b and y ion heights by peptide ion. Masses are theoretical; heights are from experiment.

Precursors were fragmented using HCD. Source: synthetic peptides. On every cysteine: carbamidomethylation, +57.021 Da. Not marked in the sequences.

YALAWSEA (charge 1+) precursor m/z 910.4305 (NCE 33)
219.098, int 7 = y2
235.108, int 78 = b2
306.130, int 17 = y3
348.192, int 100 = b3
419.229, int 38 = b4
492.209, int 30 = y4
605.308, int 12 = b5
692.340, int 11 = b6
821.383, int 3 = b7

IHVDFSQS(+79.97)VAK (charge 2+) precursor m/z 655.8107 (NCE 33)
147.113, int 21 = y1
218.150, int 12 = y2
251.150, int 100 = b2
317.218, int 6 = y3
350.219, int 24 = b3
465.246, int 5 = b4
599.269, int 5 = y10²⁺
846.376, int 6 = y7
1060.471, int 9 = y9

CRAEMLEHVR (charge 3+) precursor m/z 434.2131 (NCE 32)
175.119, int 31 = y1
206.127, int 27 = y3²⁺
259.113, int 10 = b4²⁺
270.648, int 4 = y4²⁺
274.187, int 32 = y2
317.139, int 5 = b2
324.633, int 4 = b5²⁺
327.190, int 5 = y5²⁺
388.176, int 7 = b3
392.710, int 2 = y6²⁺
411.246, int 67 = y3
514.226, int 3 = b8²⁺
517.219, int 100 = b4
540.289, int 76 = y4
648.259, int 73 = b5
653.373, int 26 = y5
761.343, int 17 = b6
784.413, int 4 = y6
890.386, int 11 = b7

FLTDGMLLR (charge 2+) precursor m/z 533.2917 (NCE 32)
175.119, int 8 = y1
261.160, int 18 = b2
288.203, int 4 = y2
362.207, int 2 = b3
401.287, int 5 = y3
532.328, int 4 = y4
589.349, int 36 = y5
704.376, int 24 = y6
805.424, int 100 = y7
918.508, int 9 = y8

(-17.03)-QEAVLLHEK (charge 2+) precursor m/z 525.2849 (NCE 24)
147.113, int 9 = y1
241.082, int 7 = b2
276.155, int 17 = y2
312.119, int 28 = b3
320.195, int 3 = y5²⁺
369.729, int 20 = y6²⁺
387.711, int 8 = b7²⁺
405.248, int 34 = y7²⁺
411.187, int 76 = b4
413.214, int 42 = y3
469.769, int 1 = y8²⁺
524.271, int 26 = b5
526.298, int 60 = y4
637.356, int 5 = b6
639.382, int 100 = y5
738.451, int 8 = y6
774.414, int 8 = b7
809.488, int 4 = y7
903.457, int 4 = b8

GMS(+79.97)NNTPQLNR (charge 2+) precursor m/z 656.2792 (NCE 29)
175.119, int 8 = y1
189.069, int 3 = b2
289.162, int 15 = y2
314.182, int 4 = y5²⁺
356.068, int 2 = b3
364.706, int 1 = y6²⁺
402.246, int 12 = y3
530.305, int 4 = y4
627.357, int 100 = y5
685.201, int 2 = b6
728.405, int 27 = y6
842.448, int 13 = y7
956.491, int 6 = y8
1123.489, int 2 = y9

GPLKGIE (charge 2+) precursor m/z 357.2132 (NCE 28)
148.060, int 100 = y1
155.081, int 47 = b2
227.145, int 2 = b5²⁺
261.145, int 5 = y2
268.166, int 14 = b3
318.166, int 2 = y3
328.703, int 70 = y6²⁺
396.261, int 14 = b4
446.261, int 39 = y4
453.282, int 17 = b5
559.345, int 81 = y5
566.366, int 20 = b6
656.398, int 3 = y6

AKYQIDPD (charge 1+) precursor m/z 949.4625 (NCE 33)
200.139, int 65 = b2
231.098, int 78 = y2
346.124, int 33 = y3
363.203, int 48 = b3
491.261, int 43 = b4
604.345, int 39 = b5
719.372, int 100 = b6
878.425, int 9 = y7

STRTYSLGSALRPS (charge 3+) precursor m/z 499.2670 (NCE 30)
106.050, int 33 = y1
189.087, int 7 = b2
203.103, int 33 = y2
272.166, int 6 = y5²⁺
315.682, int 6 = y6²⁺
344.193, int 3 = y7²⁺
345.188, int 3 = b3
348.669, int 9 = b6²⁺
359.204, int 19 = y3
405.211, int 2 = b7²⁺
433.722, int 4 = b8²⁺
446.236, int 6 = b4
472.288, int 63 = y4
477.238, int 3 = b9²⁺
543.325, int 46 = y5
609.299, int 15 = b5
630.357, int 39 = y6
647.349, int 12 = b12²⁺
654.357, int 6 = y12²⁺
687.378, int 100 = y7
695.875, int 14 = b13²⁺
696.331, int 61 = b6
800.462, int 7 = y8
809.415, int 20 = b7
866.437, int 19 = b8
953.469, int 3 = b9